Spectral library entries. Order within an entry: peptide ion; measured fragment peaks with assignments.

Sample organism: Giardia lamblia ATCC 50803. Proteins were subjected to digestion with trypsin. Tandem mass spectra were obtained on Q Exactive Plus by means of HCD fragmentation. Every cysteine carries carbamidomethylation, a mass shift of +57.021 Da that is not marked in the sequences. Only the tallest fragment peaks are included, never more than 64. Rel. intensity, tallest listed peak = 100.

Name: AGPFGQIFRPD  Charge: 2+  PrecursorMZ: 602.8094
84.045 5 Imm-Q-NH3
84.081 6
86.097 66 Imm-L/I
101.071 7 a2
102.055 7
115.087 8
120.081 19 Imm-F
127.087 10 int GP-CO
129.066 6 b2
129.102 9
136.076 16
143.118 47
147.112 6
155.081 15 int GP
171.113 42
173.129 9
175.119 5
182.082 4
187.144 5
197.129 7
199.107 9
201.123 7
215.139 7
217.133 62 int PF-CO
226.118 26 b3
227.102 45
231.097 31 y2
242.150 8 int QI
243.134 11
245.128 21 int PF
263.139 46
274.154 5
281.148 4
298.140 8
302.150 11 int GPF
340.187 12
342.128 4
345.192 16 a4
373.189 4 b4
387.199 17 y3
395.230 5
402.215 7 a5
423.735 8
430.208 15 b5
487.238 9
487.577 4
534.267 40 y4
538.780 37 y9++
541.240 5 b6-NH3
560.771 12
567.290 7 y10++
647.351 37 y5
666.329 7
681.303 4
711.369 5
758.382 5 y6-NH3
775.410 21 y6
815.406 7 y7-NH3
824.450 4
832.431 100 y7
923.520 4
974.521 7 b9
979.499 39 y8
1120.537 16
Estimated confidence: secure, 99%

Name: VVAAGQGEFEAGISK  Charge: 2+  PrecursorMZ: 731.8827
101.071 35 Imm-Q
102.055 21 Imm-E
104.053 18
110.072 29
115.087 15
120.081 48 Imm-F
129.102 85 y1-H2O
130.087 20 y1-NH3
133.043 24
133.061 19
136.076 56
143.082 23
143.118 17
147.076 12
147.113 37 y1
157.097 19
157.133 14
171.076 15
171.113 17
171.149 100 a2
173.092 17
173.128 25
175.119 47
185.092 15
185.165 12
186.087 20
187.108 12
187.144 26
197.128 14
199.144 91 b2
199.180 14
201.124 30
207.112 14
212.102 12
215.139 28
216.098 14
226.119 12
228.134 16
229.118 12
234.145 37 y2
242.150 22 int VAA
243.133 15
245.128 12
270.181 70 b3
283.140 12
299.172 14 int VAAG
303.176 15
373.183 14
391.194 14
404.249 20 y4
435.188 57
475.286 25 y5
670.353 12
687.295 17
700.306 13
709.310 36
751.406 20 y7
880.433 12 y8
937.462 48 y9
1013.491 27
1048.497 15 y10-NH3
1122.545 46 y11
1193.584 31 y12
1264.622 41 y13
Estimated confidence: secure, 99%